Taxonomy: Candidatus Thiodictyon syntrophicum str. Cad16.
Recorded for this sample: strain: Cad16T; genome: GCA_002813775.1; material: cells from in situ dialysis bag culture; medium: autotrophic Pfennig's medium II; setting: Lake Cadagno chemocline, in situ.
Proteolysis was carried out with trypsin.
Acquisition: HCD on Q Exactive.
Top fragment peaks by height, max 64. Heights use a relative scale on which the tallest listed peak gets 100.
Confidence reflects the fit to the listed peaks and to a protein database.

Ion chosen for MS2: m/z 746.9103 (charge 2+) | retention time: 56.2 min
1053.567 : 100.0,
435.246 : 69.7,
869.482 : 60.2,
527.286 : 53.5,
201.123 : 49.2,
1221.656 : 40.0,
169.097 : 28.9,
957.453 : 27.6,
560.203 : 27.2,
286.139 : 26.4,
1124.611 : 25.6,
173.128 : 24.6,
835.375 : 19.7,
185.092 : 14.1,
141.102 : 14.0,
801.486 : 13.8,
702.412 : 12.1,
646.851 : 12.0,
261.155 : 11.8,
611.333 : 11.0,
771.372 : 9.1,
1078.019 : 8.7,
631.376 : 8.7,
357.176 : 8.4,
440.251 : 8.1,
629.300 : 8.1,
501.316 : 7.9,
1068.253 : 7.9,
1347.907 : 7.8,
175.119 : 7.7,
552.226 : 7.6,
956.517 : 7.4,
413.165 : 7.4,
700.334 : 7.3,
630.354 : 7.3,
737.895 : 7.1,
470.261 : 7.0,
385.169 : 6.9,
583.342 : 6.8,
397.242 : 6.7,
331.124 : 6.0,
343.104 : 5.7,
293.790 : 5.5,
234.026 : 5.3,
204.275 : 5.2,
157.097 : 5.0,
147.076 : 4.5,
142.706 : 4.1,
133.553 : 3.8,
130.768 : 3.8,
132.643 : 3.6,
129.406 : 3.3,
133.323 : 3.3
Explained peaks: 175.119 is y1, 501.316 is y5, 630.354 is y6, 869.482 is y9, 435.246 is y9²⁺, 956.517 is y10, 1053.567 is y11, 527.286 is y11²⁺, 1124.611 is y12, 1221.656 is y13, 611.333 is y13²⁺, 646.851 is y14²⁺, 201.123 is b2, 440.251 is b5, 173.128 is a2, 737.895 is p-H2O²⁺, 141.102 is internal-AP-CO, 157.097 is internal-PS-CO, 169.097 is internal-AP, 185.092 is internal-PS
ID: SLAPAPSPAAELAAAR (very strong)
Chemical formula: C65H109N19O21 | Monoisotopic mass: 1491.8045 Da | Share of listed intensity explained: 65% | Bonds covered: 9 of 15 | Source protein: OmpA-like domain-containing protein (THSYN_13980, A0A2K8U8R1) | Protein positions: 56-71 | Measured neutral mass: 1491.806 Da